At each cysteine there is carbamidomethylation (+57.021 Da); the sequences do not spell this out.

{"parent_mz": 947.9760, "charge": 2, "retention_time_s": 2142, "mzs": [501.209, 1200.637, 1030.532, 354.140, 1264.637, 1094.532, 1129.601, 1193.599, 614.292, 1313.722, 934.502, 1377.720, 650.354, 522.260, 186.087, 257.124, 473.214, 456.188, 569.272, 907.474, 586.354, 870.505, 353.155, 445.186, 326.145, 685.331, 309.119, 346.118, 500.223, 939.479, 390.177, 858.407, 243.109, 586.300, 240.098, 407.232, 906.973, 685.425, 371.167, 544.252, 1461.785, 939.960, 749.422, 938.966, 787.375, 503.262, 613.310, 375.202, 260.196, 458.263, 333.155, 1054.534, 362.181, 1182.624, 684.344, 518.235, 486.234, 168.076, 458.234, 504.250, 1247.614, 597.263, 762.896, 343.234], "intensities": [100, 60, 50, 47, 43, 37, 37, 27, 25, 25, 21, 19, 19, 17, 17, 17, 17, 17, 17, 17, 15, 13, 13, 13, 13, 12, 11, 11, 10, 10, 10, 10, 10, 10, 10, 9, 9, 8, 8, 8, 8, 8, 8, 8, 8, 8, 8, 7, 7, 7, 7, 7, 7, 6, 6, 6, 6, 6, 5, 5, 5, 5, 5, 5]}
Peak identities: 260.196: y2, 407.232: y3, 522.260: y4, 650.354: y5, 749.422: y6, 934.502: y8, 1094.532: y9, 1193.599: y10, 1264.637: y11, 1377.720: y12, 762.896: y13^2, 186.087: b2, 257.124: b3, 371.167: b4, 518.235: b5, 343.234: y3-CH4SO, 458.263: y4-CH4SO, 504.250: y4-H2O, 586.354: y5-CH4SO, 685.425: y6-CH4SO, 870.505: y8-CH4SO, 1030.532: y9-CH4SO, 1129.601: y10-CH4SO, 1200.637: y11-CH4SO, 1247.614: y11-NH3, 1313.722: y12-CH4SO, 168.076: b2-H2O, 240.098: b3-NH3, 353.155: b4-H2O, 354.140: b4-NH3, 500.223: b5-H2O, 501.209: b5-NH3, 613.310: b6-H2O, 614.292: b6-NH3, 684.344: b7-H2O, 685.331: b7-NH3, 938.966: p-H2O^2, 243.109: internal-GAN, 333.155: internal-ANF, 346.118: internal-CGQ, 375.202: internal-NFL, 390.177: internal-GANF, 445.186: internal-VCGQ
Top candidate: QGANFLAVCGQVKDM[Oxidation]LK
Estimated confidence: 99%
Alternatives: none found
Error: -3.5 ppm
Share of listed intensity explained: 80%
Bond coverage: 13 of 16
Residues whose order the peaks leave open: Q1-G2, G10-Q11, L16-K17

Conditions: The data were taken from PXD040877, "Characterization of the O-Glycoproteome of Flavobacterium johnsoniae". Source species: Flavobacterium johnsoniae UW101. Experimental condition: strain: UW101; extract: SDS-PAGE gel bands, trypsin digest. Proteolytic enzyme: trypsin. Data acquired on Orbitrap Fusion Lumos.